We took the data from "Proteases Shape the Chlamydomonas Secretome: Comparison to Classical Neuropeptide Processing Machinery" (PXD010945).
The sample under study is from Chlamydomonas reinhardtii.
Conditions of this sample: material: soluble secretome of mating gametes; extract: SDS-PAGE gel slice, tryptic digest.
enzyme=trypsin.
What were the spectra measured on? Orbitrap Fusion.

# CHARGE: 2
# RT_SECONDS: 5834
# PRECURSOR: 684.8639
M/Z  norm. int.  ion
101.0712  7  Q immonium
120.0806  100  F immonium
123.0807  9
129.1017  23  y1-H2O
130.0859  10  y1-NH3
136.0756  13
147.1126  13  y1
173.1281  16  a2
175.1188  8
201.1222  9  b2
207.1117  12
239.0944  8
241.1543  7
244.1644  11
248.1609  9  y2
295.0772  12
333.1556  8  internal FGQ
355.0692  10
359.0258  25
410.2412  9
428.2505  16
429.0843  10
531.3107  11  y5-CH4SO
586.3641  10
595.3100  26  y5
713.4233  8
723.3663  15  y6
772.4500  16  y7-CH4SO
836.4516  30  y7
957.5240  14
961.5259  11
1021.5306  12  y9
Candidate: LSFGQLQSM[+15.9949]ITK [confident]
Chemical formula: C60H101N15O19S; Calculated monoisotopic mass: 1367.7119 Da; Matched intensity: 61%; Backbone bonds with an ion: 7 of 11; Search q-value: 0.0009; Precursor neutral mass: 1367.713 Da; Order not fixed by the main ion series: L1-S2, G4-Q5, S8-I10